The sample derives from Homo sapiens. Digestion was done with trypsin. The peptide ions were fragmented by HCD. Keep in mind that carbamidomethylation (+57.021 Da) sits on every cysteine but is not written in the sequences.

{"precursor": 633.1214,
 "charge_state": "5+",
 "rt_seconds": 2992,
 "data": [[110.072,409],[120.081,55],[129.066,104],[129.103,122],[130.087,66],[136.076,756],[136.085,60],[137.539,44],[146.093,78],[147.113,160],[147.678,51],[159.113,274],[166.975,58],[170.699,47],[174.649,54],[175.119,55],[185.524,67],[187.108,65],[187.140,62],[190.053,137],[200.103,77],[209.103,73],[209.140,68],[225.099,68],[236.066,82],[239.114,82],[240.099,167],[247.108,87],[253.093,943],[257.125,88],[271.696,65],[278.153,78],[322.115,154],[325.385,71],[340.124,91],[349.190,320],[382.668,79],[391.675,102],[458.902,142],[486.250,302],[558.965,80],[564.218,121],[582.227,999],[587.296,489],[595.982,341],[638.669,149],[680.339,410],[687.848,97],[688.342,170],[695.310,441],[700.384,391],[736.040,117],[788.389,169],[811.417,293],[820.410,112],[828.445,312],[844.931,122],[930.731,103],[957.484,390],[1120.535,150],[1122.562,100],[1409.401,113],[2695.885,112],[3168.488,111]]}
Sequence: DHSQGGISVDKLHVLAQQQYEQLTHAMK
Confidence: confident, 99%
Molecular formula: C136H217N41O44S; Theoretical neutral mass: 3160.5724 Da; Matched intensity: 76%; Backbone bonds with an ion: 19 of 27; Protein: Putative methyltransferase NSUN7 (NSUN7, Q8NE18); Location: 400-427; Observed mass: 3160.571 Da; Order not fixed by the main ion series: D1-H2, Q4-G6, V9-H13, A16-Q17
Matched peaks: {"y1": 147.113, "y2": 278.153, "y3": 349.190, "y4": 486.250, "y5": 587.296, "y6": 700.384, "y7": 828.445, "y8": 957.484, "y9": 1120.535, "y13^2": 788.389, "y14^2": 844.931, "b2": 253.093, "b3": 340.124, "b6": 582.227, "b7": 695.310, "b8^2": 391.675, "b13^2": 687.848, "b13^3": 458.902, "b17^3": 595.982, "b18^3": 638.669, "y1-H2O": 129.103, "y1-NH3": 130.087, "y7-NH3": 811.417, "b3-H2O": 322.115, "b6-H2O": 564.218, "b8-H2O^2": 382.668, "a2": 225.099, "int SV-CO": 159.113, "int SV": 187.108, "int AQ": 200.103, "int HA": 209.103, "int TH": 239.114, "int QQ": 257.125, "imm(H)": 110.072, "imm(Y)": 136.076}